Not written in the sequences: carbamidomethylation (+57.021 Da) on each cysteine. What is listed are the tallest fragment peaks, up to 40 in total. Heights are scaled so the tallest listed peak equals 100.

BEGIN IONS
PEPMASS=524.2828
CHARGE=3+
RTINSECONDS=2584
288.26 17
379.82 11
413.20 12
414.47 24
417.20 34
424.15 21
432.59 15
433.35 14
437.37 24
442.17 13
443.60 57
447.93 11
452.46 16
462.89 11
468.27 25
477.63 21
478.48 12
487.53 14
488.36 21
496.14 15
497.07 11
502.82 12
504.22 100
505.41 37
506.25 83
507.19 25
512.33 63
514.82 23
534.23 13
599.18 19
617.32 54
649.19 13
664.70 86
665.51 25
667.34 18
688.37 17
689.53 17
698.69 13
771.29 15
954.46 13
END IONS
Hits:
1) EIPDVISQ[+0.9840]ALSELR: 95%
Chemical formula: C68H115N17O25
Share of listed intensity explained: 40%
Neutral mass: 1569.827 Da
Order taken from the database: E1-I2, P3-I6, S7-Q8, L13-R14
Annotation: 288.26 y2+; 417.20 y3+; 442.17 b8++; 477.63 b9++; 504.22 y4+; 505.41 y4+ isotope; 534.23 b10++; 617.32 y5+; 664.70 y12++; 667.34 b6+; 688.37 y6+; 954.46 b9+

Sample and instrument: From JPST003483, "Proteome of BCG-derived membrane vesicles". The sample originates from Mycobacterium tuberculosis variant bovis BCG. Vesicle proteins (10 µg) separated by 12% SDS-PAGE, Coomassie stained, 4 gel pieces per lane excised, reduced, alkylated, trypsin in-gel digested; nanoLC-MS/MS on Orbitrap Velos Pro with Advance UHPLC. Conditions of this sample: strain: BCG; material: membrane vesicles; extract: SDS-PAGE in-gel tryptic digest. The protease here was trypsin. Which instrument? LTQ Orbitrap Velos Pro. MS2 resolution: low (0.5 m/z tolerance).